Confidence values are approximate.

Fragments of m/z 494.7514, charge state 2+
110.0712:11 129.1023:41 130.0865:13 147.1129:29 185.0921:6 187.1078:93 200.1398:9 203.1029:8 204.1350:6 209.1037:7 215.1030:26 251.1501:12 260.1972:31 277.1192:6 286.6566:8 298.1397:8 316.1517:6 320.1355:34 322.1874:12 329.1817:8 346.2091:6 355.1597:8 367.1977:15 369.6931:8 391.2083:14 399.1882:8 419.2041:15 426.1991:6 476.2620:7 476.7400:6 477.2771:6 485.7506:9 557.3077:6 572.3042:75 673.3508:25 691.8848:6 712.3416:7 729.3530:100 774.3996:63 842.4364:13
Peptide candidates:
- DVTTPEQAK | confident
Calculated monoisotopic mass: 987.4873 Da
Precursor error: +1.0 ppm
Intensity explained: 59%
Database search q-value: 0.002
Matched peaks:
- y1-H2O, 129.1023
- y1-NH3, 130.0865
- y1, 147.1129
- int. TT-H2O, 185.0921
- a2, 187.1078
- y2-H2O, 200.1398
- int. TT, 203.1029
- b2, 215.1030
- y5(2+), 286.6566
- b3-H2O, 298.1397
- b3, 316.1517
- y3-NH3, 329.1817
- y3, 346.2091
- int. PEQ, 355.1597
- b4-H2O, 399.1882
- int. PEQA, 426.1991
- p-H2O(2+), 485.7506
- y5, 572.3042
- y6, 673.3508
- y7, 774.3996

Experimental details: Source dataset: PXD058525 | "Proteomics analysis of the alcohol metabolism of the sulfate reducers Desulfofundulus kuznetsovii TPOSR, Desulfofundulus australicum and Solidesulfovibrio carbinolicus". Experimental condition: organism: Desulfofundulus kuznetsovii; strain: TPOSR; material: cells; genotype: wild type; treatment: electron donor: butanol; dose: 5 mM; medium: sulfate basal medium with cobalt and vitamin B12; time: mid-exponential phase; setting: 55 °C. Protein cleavage by trypsin. The peptide ions were fragmented by HCD; the mass spectrometer was Orbitrap Exploris 480.